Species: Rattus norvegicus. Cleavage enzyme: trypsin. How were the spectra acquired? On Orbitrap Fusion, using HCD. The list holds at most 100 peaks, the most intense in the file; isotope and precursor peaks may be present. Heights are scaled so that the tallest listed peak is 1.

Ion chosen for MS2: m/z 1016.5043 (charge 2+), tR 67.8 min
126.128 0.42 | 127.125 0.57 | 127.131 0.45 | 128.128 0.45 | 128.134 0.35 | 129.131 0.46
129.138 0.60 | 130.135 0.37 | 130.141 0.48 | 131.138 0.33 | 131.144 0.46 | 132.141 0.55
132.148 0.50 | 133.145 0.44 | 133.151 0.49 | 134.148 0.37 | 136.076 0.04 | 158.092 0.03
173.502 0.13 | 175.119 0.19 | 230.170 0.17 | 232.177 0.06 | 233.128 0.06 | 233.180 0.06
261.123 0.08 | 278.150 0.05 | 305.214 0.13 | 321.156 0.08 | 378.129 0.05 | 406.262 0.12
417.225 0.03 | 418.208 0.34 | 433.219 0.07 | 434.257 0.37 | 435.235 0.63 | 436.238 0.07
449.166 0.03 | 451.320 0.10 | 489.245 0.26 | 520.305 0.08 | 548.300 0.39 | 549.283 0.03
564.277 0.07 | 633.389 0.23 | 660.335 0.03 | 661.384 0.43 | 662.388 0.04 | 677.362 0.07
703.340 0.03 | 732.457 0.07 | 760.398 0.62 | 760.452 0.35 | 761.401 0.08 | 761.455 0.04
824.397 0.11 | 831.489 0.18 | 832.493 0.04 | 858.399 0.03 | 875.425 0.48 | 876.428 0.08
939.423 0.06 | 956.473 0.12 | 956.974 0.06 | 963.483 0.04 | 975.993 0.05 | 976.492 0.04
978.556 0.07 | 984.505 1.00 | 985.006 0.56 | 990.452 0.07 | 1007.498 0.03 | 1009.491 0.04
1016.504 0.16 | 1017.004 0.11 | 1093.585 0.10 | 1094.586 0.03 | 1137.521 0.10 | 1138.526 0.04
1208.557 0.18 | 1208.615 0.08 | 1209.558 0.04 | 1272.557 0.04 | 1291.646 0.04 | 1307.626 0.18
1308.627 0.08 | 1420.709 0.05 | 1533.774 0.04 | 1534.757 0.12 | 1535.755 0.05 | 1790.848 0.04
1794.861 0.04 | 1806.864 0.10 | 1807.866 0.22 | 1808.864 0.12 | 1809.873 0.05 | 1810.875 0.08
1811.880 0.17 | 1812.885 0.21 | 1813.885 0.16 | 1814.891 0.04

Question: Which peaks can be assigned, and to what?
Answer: y1 = 175.119; y3 = 435.235; y4 = 564.277; y5 = 677.362; y6 = 824.397; y7 = 939.423; y10 = 1272.557; b1 = 434.257; b2 = 548.300; b3 = 661.384; b4 = 760.452; b5 = 831.489; b6 = 978.556; b7 = 1093.585; b8 = 1208.615; y1-NH3 = 158.092; y2-NH3 = 321.156; y3-H2O = 417.225; y3-NH3 = 418.208; y5-NH3 = 660.335; y6-CH4SO = 760.398; y7-CH4SO = 875.425; y8-CH4SO = 990.452; y9-CH4SO = 1137.521; y10-CH4SO = 1208.557; y11-CH4SO = 1307.626; y12-CH4SO = 1420.709; y13-CH4SO = 1534.757; b9-CH4SO = 1291.646; b11-CH4SO = 1533.774; a1 = 406.262; a2 = 520.305; a3 = 633.389; a4 = 732.457; prec-CH4SO 2+ = 984.505; prec-H2O 2+ = 1007.498; prec 2+ = 1016.504; PY-CO internal = 233.128; PY internal = 261.123; FDD internal = 378.129; AFDD internal = 449.166; immonium Y = 136.076; cleaved tag = 305.214; reporter = 126.128; reporter = 127.125; reporter = 127.131; reporter = 128.128; reporter = 128.134; reporter = 129.131; reporter = 129.138; reporter = 130.135; reporter = 130.141; reporter = 131.138; reporter = 131.144; reporter = 132.141; reporter = 132.148; reporter = 133.145; reporter = 133.151; reporter = 134.148; y3 13C = 436.238; b3 13C = 662.388; y6-CH4SO 13C = 761.401; b4 13C = 761.455; b5 13C = 832.493; y7-CH4SO 13C = 876.428; prec-CH4SO 2+ 13C = 985.006; prec 2+ 13C = 1017.004; b7 13C = 1094.586; y9-CH4SO 13C = 1138.526; y10-CH4SO 13C = 1209.558; y11-CH4SO 13C = 1308.627; y13-CH4SO 13C = 1535.755

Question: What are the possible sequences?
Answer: [+304.2071]-ENIVAFDDM[+15.9949]IEPYR (0.99)